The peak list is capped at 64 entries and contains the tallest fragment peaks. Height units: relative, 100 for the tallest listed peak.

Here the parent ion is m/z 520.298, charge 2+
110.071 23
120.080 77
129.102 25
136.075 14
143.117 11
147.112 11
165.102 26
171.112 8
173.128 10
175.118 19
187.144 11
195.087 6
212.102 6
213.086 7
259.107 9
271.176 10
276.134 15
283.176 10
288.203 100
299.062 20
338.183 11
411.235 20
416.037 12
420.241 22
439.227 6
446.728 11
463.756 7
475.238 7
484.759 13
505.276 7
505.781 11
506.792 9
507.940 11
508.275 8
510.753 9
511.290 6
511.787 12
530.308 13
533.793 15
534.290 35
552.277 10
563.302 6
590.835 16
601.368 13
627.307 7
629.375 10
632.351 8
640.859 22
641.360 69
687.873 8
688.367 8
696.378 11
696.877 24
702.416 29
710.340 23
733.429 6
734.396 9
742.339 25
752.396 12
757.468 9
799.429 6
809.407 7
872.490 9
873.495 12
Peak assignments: [(175.12, "y(1) +R"), (288.20, "y(2) +I"), (601.37, "y(5) +VVD"), (702.42, "y(6) +T"), (420.24, "y(7)^2 +H"), (463.76, "y(8)^2 +S"), (338.18, "b(3) +LSH"), (439.23, "b(4) +T"), (752.40, "b(7) +VVD"), (271.18, "y(2)-NH3"), (411.24, "y(7)-H2O^2"), (173.13, "a(2)"), (511.29, "prec-H2O^2"), (511.79, "prec-NH3^2"), (110.07, "imm H")]
Leading candidate: LSHTVVDIR
Match confidence: firm
PTMs: none
Chemical formula: C45H78N14O14
Monoisotopic mass: 1038.5822 Da
Matched intensity: 29%
Backbone bonds with an ion: 6 of 8
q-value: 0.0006
Protein: FAD-dependent oxidoreductase (WMQ36_23550, A0ABV1DC47)
Location: 210-218
Further peaks fit a co-eluting peptide: FQTIGHDKVNQLR [z=3] - b(2) 276.13, y(4) 530.31, y(5) 629.38, y(6) 757.47, y(7) 872.49

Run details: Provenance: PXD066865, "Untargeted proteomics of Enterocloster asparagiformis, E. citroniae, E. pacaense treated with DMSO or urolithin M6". Anaerobic cultures treated 4 h with 50 µM urolithin M6 or DMSO; cells pelleted, PBS-washed, sonicated in Tris/NaCl lysis buffer with protease inhibitors; soluble proteins analysed by untargeted LC-MS/MS on an Orbitrap Fusion. Conditions of this sample: material: cell lysate; treatment: vehicle (DMSO); time: 4 h. Digestion of the proteins employed trypsin. Note that the instrument was Orbitrap Fusion.